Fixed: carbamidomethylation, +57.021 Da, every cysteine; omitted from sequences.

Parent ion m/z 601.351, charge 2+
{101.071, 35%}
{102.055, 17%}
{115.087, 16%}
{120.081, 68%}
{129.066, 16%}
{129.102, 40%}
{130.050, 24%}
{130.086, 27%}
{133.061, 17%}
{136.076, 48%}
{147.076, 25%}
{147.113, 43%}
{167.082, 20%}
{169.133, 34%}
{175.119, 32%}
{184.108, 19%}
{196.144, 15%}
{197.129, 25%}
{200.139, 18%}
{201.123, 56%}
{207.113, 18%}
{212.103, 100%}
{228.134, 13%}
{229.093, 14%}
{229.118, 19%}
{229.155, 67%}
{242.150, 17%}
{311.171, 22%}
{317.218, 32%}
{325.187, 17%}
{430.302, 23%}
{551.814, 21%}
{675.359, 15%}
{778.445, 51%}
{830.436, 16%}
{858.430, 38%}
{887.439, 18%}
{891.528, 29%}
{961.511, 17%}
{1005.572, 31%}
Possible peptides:
* VPNLGYQIGIK | very high, 99%
PTMs: none | Molecular formula: C56H92N14O15 | From protein: Geranylgeranyl reductase (Synpcc7942_0508, Q31QX9) | Location: 328-338 | Protein's organism: Synechococcus elongatus
Peak annotations:
  101.07 Imm-Q
  129.10 y1-H2O
  130.09 y1-NH3
  136.08 Imm-Y
  147.11 y1
  169.13 a2
  197.13 b2
  311.17 b3
  317.22 y3
  325.19 internal-PNL
  430.30 y4
  551.81 y10^2+
  778.45 y7
  891.53 y8
  1005.57 y9

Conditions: organism=Synechococcus elongatus PCC 7942 = FACHB-805. Recorded for this sample: strain: PCC 7942; material: isolated thylakoid membranes; genotype: wild type; medium: BG11; treatment: growth light (40 µmol photons m-2 s-1); time: 14 days. The digesting enzyme was trypsin. The peptides were measured on Q Exactive.